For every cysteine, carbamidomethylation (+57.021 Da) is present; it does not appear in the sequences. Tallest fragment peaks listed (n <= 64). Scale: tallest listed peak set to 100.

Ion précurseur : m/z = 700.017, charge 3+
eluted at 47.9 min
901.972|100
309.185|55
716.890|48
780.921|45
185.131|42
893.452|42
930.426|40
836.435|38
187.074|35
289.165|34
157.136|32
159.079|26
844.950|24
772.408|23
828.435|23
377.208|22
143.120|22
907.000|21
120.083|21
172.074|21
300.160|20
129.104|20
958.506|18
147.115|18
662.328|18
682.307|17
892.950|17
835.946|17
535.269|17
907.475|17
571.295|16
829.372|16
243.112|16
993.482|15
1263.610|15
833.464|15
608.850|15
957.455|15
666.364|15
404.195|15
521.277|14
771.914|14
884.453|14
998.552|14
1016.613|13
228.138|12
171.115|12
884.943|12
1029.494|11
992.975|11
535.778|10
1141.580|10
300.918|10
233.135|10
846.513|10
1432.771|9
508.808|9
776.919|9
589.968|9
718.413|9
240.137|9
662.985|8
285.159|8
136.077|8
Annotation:
* 289.165 = y3
* 404.195 = y4
* 682.307 = y6
* 829.372 = y7
* 930.426 = y8
* 1029.494 = y9
* 1263.610 = y11
* 957.455 = y16²⁺
* 992.975 = y17²⁺
* 185.131 = b2
* 535.269 = b9²⁺
* 157.136 = a2
* 120.083 = imm(F)
* 136.077 = imm(Y)
* 993.482 = y17²⁺ iso1
Sequence: IAETEKYPHVTFFMN[Deamidated]GGR
Certainty: 0.98
Calculated mass: 2096.9990 Da
Share of listed intensity explained: 24%
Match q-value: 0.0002

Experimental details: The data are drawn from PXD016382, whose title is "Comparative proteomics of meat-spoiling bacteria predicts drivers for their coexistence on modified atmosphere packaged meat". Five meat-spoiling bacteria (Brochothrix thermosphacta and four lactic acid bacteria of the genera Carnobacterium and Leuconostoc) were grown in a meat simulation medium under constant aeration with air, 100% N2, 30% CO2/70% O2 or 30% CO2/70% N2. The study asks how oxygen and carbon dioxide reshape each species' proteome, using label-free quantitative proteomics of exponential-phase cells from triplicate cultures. Sample conditions: material: bacterial cells; medium: meat simulation medium; time: exponential growth phase. The protease used was trypsin. Fragment spectra were generated by HCD and measured on Q Exactive HF-X.